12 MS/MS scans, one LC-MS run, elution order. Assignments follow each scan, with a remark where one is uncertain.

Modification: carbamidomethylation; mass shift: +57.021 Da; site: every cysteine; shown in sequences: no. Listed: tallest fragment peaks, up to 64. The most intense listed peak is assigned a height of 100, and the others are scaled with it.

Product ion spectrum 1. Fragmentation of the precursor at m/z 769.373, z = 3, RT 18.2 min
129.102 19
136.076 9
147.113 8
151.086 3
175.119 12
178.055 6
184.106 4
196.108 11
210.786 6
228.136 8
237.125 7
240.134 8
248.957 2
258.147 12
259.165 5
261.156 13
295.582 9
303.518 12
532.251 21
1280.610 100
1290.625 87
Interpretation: none found

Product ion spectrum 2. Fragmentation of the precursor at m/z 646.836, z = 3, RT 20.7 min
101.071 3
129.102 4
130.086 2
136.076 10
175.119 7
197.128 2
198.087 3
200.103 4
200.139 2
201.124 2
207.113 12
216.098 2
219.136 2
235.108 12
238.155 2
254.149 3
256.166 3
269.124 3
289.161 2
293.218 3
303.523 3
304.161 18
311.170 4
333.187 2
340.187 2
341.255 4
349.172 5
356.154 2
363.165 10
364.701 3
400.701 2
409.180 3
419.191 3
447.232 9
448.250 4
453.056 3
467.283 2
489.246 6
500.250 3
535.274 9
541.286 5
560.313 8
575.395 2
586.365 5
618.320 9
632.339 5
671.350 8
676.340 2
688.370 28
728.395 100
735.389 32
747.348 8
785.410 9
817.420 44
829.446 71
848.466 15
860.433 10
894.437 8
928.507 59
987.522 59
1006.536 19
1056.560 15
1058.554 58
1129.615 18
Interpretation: unidentified
Several fragments fit a peptide of similar m/z: YAAGLEQLNTGR, charge 2, m/z 646.84; its peaks: y1 175.119, b2 235.108, y3 333.187, b4 363.165, y4 447.232, y5 560.313, y6 688.370, y7 817.420, y9 987.522, y10 1058.554

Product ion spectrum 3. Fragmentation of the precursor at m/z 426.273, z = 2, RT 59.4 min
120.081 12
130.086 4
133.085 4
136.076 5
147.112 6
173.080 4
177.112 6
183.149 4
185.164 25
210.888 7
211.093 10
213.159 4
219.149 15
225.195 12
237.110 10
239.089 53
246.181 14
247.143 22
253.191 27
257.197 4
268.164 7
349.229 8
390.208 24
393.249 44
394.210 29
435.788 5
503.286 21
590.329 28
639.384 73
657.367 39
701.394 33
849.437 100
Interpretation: LVFVFVK [toss-up]
Fragment annotation:
- y1, 147.112
- y2, 246.181
- y3, 393.249
- y5, 639.384
- b2, 213.159
- y1-NH3, 130.086
- a2, 185.164
- int(FVF), 394.210
- imm(F), 120.081

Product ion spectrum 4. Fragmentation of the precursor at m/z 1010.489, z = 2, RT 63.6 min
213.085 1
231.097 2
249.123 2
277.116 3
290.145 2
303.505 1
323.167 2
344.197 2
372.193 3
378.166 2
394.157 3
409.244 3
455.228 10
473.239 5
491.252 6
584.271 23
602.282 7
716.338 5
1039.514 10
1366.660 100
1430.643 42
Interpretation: LTFEVPGPAVEGAM[Oxidation]SLDDR [toss-up]
Fragment annotation:
- y2, 290.145
- y14, 1430.643
- b4, 491.252
- y14-CH4SO, 1366.660
- b3-H2O, 344.197
- b4-H2O, 473.239
- int(TFE), 378.166

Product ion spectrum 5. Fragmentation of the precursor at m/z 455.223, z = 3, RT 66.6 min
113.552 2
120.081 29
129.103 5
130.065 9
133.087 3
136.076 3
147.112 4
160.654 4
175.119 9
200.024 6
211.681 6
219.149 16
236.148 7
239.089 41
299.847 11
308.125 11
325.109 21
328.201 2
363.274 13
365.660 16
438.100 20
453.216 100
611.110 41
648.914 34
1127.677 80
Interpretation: not identified

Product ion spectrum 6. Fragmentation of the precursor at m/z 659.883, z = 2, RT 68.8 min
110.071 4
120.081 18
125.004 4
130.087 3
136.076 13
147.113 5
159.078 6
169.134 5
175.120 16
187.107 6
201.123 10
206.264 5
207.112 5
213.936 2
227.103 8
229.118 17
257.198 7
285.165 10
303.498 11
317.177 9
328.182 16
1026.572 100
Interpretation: unknown

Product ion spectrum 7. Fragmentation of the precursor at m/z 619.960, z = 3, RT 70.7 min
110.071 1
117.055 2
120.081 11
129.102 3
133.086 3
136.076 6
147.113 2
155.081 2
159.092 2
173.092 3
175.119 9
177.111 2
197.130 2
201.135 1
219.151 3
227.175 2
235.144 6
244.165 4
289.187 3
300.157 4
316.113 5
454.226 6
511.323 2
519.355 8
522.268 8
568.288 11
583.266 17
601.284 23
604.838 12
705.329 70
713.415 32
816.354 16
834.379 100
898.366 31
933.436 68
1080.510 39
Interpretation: none found

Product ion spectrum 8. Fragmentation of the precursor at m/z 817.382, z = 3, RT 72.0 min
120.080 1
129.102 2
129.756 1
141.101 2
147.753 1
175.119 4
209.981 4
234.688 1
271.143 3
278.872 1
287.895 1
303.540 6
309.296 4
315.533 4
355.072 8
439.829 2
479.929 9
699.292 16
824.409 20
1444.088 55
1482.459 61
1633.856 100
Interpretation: no peptide assigned

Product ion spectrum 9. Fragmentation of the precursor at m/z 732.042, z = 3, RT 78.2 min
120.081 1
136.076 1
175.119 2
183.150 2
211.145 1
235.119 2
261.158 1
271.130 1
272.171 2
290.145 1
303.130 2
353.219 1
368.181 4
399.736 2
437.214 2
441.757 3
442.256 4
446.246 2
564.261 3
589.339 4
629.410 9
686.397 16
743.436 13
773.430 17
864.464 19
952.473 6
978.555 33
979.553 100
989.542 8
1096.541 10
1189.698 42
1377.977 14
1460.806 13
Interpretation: SSQLFLLAAGSGSSDSPAFVPR [very likely]
Fragment annotation:
- y1, 175.119
- y2, 272.171
- y5, 589.339
- y6, 686.397
- y7, 773.430
- b3, 303.130
- imm(F), 120.081

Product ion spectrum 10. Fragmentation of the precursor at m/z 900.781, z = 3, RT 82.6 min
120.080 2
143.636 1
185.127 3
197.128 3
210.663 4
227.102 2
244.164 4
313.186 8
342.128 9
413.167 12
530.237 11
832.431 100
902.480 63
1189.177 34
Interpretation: IAQLTYTFPEDATTSTGAPFWSAPK [toss-up]
Fragment annotation:
- y2, 244.164
- y7, 832.431
- b2, 185.127
- b3, 313.186
- int(PE), 227.102
- int(PED), 342.128
- int(PEDA), 413.167
- imm(F), 120.080

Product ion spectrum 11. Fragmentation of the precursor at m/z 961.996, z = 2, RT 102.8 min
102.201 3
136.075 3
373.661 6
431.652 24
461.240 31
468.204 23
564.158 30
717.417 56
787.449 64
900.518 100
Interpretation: [Gln->pyro-Glu]-QLQDENAQLLAALAGAASR [toss-up]
Fragment annotation:
- y5, 461.240
- y9, 787.449
- y10, 900.518
- b4, 468.204

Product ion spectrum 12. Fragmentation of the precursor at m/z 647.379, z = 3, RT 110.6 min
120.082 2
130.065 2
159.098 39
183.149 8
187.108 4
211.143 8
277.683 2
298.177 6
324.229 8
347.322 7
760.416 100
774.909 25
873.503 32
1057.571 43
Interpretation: none found

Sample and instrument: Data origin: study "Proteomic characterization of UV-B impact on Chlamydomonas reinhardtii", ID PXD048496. The analysed material came from Chlamydomonas reinhardtii. Recorded for this sample: material: cells, membrane-enriched pellet; treatment: UV-B; time: 16 h; medium: High Salt Medium. For digestion, trypsin was used. Instrument | Q Exactive HF.